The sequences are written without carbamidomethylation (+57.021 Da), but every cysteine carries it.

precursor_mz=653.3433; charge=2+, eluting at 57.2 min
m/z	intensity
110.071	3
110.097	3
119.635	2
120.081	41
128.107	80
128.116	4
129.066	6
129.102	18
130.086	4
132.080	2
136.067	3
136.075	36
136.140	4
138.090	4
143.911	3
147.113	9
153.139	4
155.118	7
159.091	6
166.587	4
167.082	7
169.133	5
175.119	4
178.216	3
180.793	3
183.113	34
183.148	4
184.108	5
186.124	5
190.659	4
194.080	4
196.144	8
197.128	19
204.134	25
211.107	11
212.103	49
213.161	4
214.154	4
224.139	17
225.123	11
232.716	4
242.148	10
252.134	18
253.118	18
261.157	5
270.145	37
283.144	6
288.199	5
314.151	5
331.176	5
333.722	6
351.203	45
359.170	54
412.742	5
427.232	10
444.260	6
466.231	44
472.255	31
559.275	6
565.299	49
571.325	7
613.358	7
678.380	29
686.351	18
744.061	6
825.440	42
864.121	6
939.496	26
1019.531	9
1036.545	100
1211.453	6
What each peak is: imm(F) = 120.08, a1 = 128.11, y1-H2O = 129.10, y1-NH3 = 130.09, y1 = 147.11, int(NP-CO) = 184.11, y2-H2O = 186.12, y2 = 204.13, int(NP) = 212.10, int(LV) = 213.16, a2 = 242.15, b2-H2O = 252.13, b2-NH3 = 253.12, int(FL) = 261.16, b2 = 270.15, y6-NH3(2+) = 331.18, y3 = 351.20, int(PNF) = 359.17, y4 = 466.23, int(PNFL) = 472.26, y5 = 565.30, int(PNFLV) = 571.33, y6 = 678.38, int(PNFLVD) = 686.35, y7 = 825.44, y8 = 939.50, y9-NH3 = 1019.53, y9 = 1036.55
Assignment: [Acetyl]-LNPNFLVDFGK
Match confidence: 99%
Modified residues: acetylation on the N-terminus; Formula: C62H92N14O17; Precursor mass error: -3.4 ppm; Share of listed intensity explained: 72%; Cleavages seen: 9 of 10; Source protein: Methanethiol oxidase (SELENBP1, Q13228); Residues: 438-448; Residues the ladder does not order: L1-N2

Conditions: Organism of origin: Homo sapiens. The enzyme used for digestion was trypsin. The fragmentation method was HCD.